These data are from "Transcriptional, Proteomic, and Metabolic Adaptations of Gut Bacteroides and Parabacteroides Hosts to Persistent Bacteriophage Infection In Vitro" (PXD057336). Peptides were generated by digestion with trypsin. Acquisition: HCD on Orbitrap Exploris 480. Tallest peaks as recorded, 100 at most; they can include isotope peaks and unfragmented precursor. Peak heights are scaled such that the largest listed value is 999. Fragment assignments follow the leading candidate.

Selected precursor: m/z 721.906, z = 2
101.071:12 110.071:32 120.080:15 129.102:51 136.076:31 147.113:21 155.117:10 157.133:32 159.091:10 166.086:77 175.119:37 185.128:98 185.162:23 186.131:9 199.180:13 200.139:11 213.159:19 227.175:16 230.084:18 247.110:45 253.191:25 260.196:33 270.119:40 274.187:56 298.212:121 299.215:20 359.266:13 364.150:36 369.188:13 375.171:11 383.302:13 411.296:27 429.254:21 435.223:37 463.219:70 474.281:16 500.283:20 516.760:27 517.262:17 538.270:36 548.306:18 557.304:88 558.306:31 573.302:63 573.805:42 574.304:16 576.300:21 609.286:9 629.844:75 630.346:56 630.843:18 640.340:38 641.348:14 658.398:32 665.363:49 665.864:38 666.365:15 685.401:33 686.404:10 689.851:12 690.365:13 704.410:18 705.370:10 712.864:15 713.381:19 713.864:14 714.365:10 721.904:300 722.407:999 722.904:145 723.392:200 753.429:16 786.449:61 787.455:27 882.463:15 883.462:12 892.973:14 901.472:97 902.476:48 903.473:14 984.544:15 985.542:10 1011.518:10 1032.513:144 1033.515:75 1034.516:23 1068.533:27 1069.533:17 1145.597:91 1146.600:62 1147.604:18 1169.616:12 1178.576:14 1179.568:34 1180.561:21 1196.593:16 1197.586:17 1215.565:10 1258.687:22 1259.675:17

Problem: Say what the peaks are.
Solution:
m/z 157.133: a2
m/z 175.119: y1
m/z 185.128: b2
m/z 186.131: b2 isotope
m/z 199.180: internal-IL-28
m/z 227.175: internal-IL
m/z 274.187: y2
m/z 298.212: b3
m/z 299.215: b3 isotope
m/z 383.302: a4
m/z 411.296: b4
m/z 429.254: internal-AILM
m/z 500.283: y4
m/z 516.760: y9^2
m/z 517.262: y9^2 isotope
m/z 557.304: y5
m/z 558.306: y5 isotope
m/z 573.302: y10^2
m/z 573.805: y10^2 isotope
m/z 574.304: y10^2 2nd isotope
m/z 629.844: y11^2
m/z 630.346: y11^2 isotope
m/z 630.843: y11^2 2nd isotope
m/z 665.363: y12^2
m/z 665.864: y12^2 isotope
m/z 666.365: y12^2 2nd isotope
m/z 685.401: y6
m/z 686.404: y6 isotope
m/z 721.904: p^2
m/z 786.449: y7
m/z 787.455: y7 isotope
m/z 901.472: y8
m/z 902.476: y8 isotope
m/z 903.473: y8 2nd isotope
m/z 1032.513: y9
m/z 1033.515: y9 isotope
m/z 1034.516: y9 2nd isotope
m/z 1145.597: y10
m/z 1146.600: y10 isotope
m/z 1147.604: y10 2nd isotope
m/z 1169.616: b11
m/z 1258.687: y11

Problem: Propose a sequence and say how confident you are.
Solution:
- IAILMDTKGPEVR 0.99

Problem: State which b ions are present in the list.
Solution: b2, b3, b4 and b11.

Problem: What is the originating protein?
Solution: Pyruvate kinase (BT_2841, Q8A3W3, Bacteroides thetaiotaomicron), residues 59 to 71; it is shared, with other genes numbering 4.